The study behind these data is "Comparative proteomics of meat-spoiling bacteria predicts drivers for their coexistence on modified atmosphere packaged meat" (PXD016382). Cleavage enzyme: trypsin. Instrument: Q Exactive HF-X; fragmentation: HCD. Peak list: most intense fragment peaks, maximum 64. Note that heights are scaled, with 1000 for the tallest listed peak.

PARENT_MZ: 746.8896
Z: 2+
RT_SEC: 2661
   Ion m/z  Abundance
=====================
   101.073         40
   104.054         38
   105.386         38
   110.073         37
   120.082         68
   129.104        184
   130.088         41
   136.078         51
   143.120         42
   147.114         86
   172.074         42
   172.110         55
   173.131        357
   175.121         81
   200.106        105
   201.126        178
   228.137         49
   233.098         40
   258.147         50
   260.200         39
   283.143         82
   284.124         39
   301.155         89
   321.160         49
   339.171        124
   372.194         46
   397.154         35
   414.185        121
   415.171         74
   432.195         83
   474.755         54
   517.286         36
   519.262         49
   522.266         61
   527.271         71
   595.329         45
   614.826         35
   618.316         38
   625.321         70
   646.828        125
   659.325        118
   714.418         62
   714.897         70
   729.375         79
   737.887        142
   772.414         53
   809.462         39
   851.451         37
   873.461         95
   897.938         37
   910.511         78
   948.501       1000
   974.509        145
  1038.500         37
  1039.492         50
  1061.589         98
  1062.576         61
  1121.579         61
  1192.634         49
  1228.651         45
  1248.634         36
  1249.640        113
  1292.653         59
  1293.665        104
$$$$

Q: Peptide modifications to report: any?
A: Yes. Modification(s): oxidation on M11.

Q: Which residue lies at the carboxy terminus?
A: K, that is, lysine.

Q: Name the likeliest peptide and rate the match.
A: SLGNFTTIHDM(ox)LK
Certainty: 99%

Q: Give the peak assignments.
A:
104.054 imm(M)
110.073 imm(H)
120.082 imm(F)
129.104 y1-18
130.088 y1-17
147.114 y1
173.131 a2
201.126 b2
258.147 b3
260.200 y2
372.194 b4
519.262 b5
522.266 y4
595.329 y5-64
614.826 y11-64(2+)
618.316 y10(2+)
646.828 y11(2+)
659.325 y5
737.887 precursor-18(2+)
772.414 y6
809.462 y7-64
873.461 y7
910.511 y8-64
974.509 y8
1121.579 y9
1228.651 y11-64
1292.653 y11

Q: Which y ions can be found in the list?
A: y1, y2, y4, y5, y6, y7, y8, y9, y10 and y11.

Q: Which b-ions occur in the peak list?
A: b2, b3, b4 and b5.

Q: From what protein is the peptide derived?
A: Cysteine--tRNA ligase (cysS, A0AB35FZW8, Leuconostoc gelidum), residues 274 to 286 (other genes whose proteins hold it: 1).